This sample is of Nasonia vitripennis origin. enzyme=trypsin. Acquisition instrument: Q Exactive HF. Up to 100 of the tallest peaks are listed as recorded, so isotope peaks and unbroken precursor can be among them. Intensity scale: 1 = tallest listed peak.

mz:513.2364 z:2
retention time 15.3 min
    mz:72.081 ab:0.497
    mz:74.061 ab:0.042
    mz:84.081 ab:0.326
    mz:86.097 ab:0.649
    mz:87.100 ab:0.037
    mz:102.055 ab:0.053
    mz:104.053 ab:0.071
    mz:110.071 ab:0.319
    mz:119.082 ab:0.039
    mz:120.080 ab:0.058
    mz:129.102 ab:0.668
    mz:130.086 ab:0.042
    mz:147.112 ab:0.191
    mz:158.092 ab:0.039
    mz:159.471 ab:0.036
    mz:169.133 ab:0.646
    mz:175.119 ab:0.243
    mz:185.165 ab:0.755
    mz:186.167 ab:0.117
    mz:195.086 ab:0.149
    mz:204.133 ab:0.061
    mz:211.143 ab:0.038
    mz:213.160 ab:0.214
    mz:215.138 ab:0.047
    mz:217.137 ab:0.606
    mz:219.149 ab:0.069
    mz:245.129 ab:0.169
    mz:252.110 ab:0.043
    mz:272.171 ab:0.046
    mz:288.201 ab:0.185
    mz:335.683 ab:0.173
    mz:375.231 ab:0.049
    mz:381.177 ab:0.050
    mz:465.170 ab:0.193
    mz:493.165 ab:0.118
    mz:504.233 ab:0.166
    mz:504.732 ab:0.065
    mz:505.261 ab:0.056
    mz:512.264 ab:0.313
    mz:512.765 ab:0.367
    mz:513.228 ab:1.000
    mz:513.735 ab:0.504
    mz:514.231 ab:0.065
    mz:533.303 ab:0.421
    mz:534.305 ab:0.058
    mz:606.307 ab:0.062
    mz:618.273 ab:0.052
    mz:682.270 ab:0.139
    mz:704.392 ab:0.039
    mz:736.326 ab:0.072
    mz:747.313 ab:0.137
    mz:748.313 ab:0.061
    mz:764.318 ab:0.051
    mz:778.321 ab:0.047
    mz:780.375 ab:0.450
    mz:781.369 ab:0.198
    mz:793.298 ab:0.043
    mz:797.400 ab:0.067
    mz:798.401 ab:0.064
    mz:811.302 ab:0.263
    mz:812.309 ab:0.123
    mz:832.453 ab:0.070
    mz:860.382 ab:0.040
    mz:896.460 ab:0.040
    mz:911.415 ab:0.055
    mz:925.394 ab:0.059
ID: [Gln->pyro-Glu]-QDEHGTISR 0.98
Modifications: cyclisation to pyroglutamate on the N-terminus; Chemical formula: C41H64N14O17; Calculated monoisotopic mass: 1024.4574 Da; Error: +0.8 ppm; Intensity explained: 23%; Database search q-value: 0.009; Organism: Nasonia vitripennis; Stretches of unproven order: Q1-E3, G5-T6
Assigned peaks: 175.119 y1; 375.231 y3; 533.303 y5; 335.683 y6++; 493.165 b4; 764.318 b7; 158.092 y1-NH3; 465.170 a4; 736.326 a7; 504.233 parent-H2O++; 74.061 imm(T); 86.097 imm(L/I); 102.055 imm(E); 110.071 imm(H); 87.100 imm(L/I) isotope; 504.732 parent-H2O++ isotope; 534.305 y5 isotope